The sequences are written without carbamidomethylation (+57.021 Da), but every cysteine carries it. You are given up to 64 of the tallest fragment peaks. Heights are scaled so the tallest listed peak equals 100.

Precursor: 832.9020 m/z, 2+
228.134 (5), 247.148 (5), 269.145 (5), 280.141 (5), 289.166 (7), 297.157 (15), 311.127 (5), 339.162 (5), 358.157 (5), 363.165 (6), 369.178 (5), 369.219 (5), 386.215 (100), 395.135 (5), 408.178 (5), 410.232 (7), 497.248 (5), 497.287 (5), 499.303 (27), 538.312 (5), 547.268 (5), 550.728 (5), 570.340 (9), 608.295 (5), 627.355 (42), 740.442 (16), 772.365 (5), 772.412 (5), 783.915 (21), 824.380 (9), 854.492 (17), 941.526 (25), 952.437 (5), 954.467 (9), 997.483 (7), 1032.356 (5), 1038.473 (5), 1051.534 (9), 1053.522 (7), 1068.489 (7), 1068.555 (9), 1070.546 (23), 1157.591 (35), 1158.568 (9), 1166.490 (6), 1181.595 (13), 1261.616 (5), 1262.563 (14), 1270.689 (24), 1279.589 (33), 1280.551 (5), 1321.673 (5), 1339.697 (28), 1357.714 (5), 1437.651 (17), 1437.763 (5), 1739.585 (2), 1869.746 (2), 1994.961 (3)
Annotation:
mz,ion
289.166,y2
386.215,y3
499.303,y4
570.340,y5
627.355,y6
740.442,y7
854.492,y8
941.526,y9
1070.546,y10
1157.591,y11
1270.689,y12
1437.651,y13
228.134,b2
395.135,b3
1166.490,b11
1279.589,b12
1053.522,y10-NH3
1339.697,y13-H3PO4
297.157,b3-H3PO4
410.232,b4-H3PO4
997.483,b10-H3PO4
1181.595,b12-H3PO4
1262.563,b12-NH3
783.915,prec-H3PO4²⁺
824.380,prec-NH3²⁺
Candidate sequences: {"VQS(ph)LSESNLGAIPNR": "very high"}
Molecular formula: C66H114N21O27P
Mass error: -2.2 ppm
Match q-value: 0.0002
Neutral mass: 1663.789 Da
Order not fixed by the main ion series: V1-Q2, N14-R15

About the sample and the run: The sample was sourced from Arabidopsis thaliana. Proteins were proteolysed with trypsin. Which instrument? TripleTOF 5600.